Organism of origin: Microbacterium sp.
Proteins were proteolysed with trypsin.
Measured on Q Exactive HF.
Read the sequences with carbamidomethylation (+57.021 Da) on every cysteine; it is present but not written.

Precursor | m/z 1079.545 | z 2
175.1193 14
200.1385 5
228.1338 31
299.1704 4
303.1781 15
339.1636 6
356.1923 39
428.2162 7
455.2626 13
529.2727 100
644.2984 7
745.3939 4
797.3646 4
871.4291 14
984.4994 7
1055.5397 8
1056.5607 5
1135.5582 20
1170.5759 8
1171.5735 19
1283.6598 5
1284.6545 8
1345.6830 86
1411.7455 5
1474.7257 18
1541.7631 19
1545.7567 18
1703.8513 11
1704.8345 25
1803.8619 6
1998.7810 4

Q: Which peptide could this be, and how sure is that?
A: VQQVYEQLDALNLDPEQR 99%

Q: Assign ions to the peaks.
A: 529.2727 [y4], 356.1923 [b3], 228.1338 [b2], 303.1781 [y2], 175.1193 [y1], 871.4291 [y7], 455.2626 [b4], 1055.5397 [y9], 1170.5759 [y10], 1284.6545 [y11 13C], 644.2984 [y5], 984.4994 [y8], 428.2162 [internal-QLDA], 339.1636 [b3-NH3], 1283.6598 [y11], 200.1385 [a2], 299.1704 [internal-ALN]

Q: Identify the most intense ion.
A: The m/z 529.2727 peak is y4, meaning the last 4 residues (PEQR), charge 1+.

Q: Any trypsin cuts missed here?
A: No site was missed.